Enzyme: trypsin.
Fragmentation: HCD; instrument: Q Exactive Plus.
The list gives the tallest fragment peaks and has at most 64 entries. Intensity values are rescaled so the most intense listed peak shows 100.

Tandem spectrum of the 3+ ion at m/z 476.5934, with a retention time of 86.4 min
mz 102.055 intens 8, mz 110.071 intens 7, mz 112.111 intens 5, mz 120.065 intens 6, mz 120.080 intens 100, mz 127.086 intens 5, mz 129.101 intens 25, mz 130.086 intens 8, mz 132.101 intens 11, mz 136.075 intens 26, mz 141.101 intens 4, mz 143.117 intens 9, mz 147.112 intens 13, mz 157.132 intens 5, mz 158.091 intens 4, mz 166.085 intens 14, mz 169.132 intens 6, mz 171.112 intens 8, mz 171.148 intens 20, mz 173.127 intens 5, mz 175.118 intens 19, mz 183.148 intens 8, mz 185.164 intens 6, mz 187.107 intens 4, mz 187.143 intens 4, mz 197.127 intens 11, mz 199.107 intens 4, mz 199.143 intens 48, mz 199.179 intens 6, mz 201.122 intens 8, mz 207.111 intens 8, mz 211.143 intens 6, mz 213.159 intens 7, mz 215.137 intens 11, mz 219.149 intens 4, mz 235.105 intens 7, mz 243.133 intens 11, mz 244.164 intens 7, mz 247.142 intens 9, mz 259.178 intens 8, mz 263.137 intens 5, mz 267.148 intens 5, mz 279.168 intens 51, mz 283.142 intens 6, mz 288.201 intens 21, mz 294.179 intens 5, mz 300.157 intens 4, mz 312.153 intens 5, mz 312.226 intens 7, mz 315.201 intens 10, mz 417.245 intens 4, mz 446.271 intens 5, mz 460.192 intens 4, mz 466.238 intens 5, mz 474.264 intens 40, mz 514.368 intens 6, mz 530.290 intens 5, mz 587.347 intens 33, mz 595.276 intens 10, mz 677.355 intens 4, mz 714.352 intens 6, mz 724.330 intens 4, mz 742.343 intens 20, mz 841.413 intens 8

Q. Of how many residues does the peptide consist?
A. Residues: 13.

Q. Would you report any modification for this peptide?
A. Yes, it bears deamidation on Q11.

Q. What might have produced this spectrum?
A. {"AGTHVEFVLGQ(+0.98)IR": "secure"}

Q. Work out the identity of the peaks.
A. 175.118 = y1; 288.201 = y2; 417.245 = y3; 474.264 = y4; 587.347 = y5; 294.179 = y5^2; 466.238 = b5; 595.276 = b6; 742.343 = b7; 841.413 = b8; 158.091 = y1-NH3; 724.330 = b7-H2O; 714.352 = a7; 102.055 = Imm-E; 110.071 = Imm-H; 120.080 = Imm-F

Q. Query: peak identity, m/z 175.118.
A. It is y1 at m/z 175.118: the last residue (R), charge 1+.